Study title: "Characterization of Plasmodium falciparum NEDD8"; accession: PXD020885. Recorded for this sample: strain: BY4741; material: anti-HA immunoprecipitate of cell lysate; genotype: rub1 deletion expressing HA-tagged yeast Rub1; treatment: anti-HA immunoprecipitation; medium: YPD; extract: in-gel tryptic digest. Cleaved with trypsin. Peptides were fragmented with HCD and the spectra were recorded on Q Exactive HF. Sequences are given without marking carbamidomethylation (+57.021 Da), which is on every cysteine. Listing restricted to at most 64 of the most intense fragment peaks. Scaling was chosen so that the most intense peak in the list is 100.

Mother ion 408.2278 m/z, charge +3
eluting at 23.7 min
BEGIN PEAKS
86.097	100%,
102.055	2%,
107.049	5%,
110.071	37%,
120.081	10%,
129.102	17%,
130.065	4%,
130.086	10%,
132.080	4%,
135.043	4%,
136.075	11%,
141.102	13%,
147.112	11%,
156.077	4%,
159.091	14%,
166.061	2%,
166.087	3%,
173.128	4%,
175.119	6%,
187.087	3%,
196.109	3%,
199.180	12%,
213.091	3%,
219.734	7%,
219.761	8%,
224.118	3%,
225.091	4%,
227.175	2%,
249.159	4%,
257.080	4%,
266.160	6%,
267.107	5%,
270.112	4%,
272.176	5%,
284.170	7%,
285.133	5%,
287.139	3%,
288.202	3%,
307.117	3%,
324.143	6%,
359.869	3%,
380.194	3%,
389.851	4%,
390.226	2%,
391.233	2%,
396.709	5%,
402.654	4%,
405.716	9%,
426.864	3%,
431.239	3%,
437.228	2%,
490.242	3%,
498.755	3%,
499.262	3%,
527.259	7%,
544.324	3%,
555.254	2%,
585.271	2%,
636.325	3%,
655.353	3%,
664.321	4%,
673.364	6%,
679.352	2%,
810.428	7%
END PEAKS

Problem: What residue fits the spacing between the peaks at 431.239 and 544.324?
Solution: The match is leucine or isoleucine (L/I): gap 113.085, residue mass 113.084.

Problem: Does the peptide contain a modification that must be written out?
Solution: The answer is no.

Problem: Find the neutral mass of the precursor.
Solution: Subtract 1.00728 from the m/z and multiply the result by 3: 1221.662 Da.

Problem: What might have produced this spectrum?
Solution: ILWHELFHK
Posterior probability: 0.99

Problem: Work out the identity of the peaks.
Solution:
147.11 y1
284.17 y2
431.24 y3
544.32 y4
673.36 y5
810.43 y6
405.72 y6++
498.76 y7++
227.18 b2
679.35 b5
129.10 y1-H2O
130.09 y1-NH3
266.16 y2-H2O
655.35 y5-H2O
396.71 y6-H2O++
490.24 y7-NH3++
199.18 a2
267.11 HE internal
285.13 FH internal
324.14 WH internal
380.19 HEL internal
437.23 LWH internal
527.26 HELF internal
86.10 imm(L/I)
102.06 imm(E)
110.07 imm(H)
120.08 imm(F)
159.09 imm(W)

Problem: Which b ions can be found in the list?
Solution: b2 and b5.

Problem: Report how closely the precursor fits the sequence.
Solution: The expected m/z is 408.2292, making the error -3.5 ppm.

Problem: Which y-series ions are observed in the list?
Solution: y1, y2, y3, y4, y5, y6 and y7.